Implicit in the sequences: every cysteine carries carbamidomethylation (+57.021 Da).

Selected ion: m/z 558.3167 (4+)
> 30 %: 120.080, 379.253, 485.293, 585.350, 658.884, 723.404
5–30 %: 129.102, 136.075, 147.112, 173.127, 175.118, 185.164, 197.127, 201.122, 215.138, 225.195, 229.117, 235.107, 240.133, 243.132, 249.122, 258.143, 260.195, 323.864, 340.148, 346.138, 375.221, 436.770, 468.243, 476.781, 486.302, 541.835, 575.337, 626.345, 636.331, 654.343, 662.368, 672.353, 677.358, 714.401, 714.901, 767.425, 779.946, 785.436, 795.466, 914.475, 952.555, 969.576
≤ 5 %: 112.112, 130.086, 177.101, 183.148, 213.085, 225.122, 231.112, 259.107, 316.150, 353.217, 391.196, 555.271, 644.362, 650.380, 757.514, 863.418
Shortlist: {"EKLDSVIEFSIPDSLLIRR": "high"}
Matched intensity: 76%
Backbone bonds with an ion: 10 of 18
Neutral mass: 2229.238 Da
Peak annotations: {"y(1)": 175.118, "y(6)(2+)": 379.253, "y(7)(2+)": 436.770, "y(8)": 969.576, "y(8)(2+)": 485.293, "y(8)(3+)": 323.864, "y(9)(2+)": 541.835, "y(10)(2+)": 585.350, "y(11)(2+)": 658.884, "y(12)(2+)": 723.404, "y(13)(2+)": 779.946, "b(2)": 258.143, "b(6)": 672.353, "b(7)": 785.436, "b(8)": 914.475, "y(8)-NH3": 952.555, "y(8)-NH3(2+)": 476.781, "y(12)-H2O(2+)": 714.401, "b(2)-H2O": 240.133, "b(3)-H2O": 353.217, "b(4)-H2O": 468.243, "b(5)-H2O": 555.271, "b(6)-H2O": 654.343, "b(7)-H2O": 767.425, "a(6)": 644.362, "internal SI-CO": 173.127, "internal SI": 201.122, "internal PD": 213.085, "internal IE-CO": 215.138, "internal IE-H2O": 225.122, "internal LD": 229.117, "internal FS": 235.107, "internal IE": 243.132, "internal LDS": 316.150, "imm F": 120.080, "y(12)-H2O(2+)+i": 714.901}

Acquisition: organism=Homo sapiens. The study asks which proteins glioblastoma cells secrete under hypoxia in a PERK-dependent way. Conditioned serum-free media from LN308 cells were collected after 72 h under hypoxia or normoxia, with or without the PERK inhibitor GSK2606414, and analysed by label-free shotgun proteomics. Recorded for this sample: strain: LN308 glioblastoma cell line; material: conditioned medium (secretome); medium: serum-free DMEM; extract: ethanol-precipitated proteins, tryptic digest. For digestion, trypsin was used. Peptides were fragmented with HCD and the spectra were recorded on Q Exactive.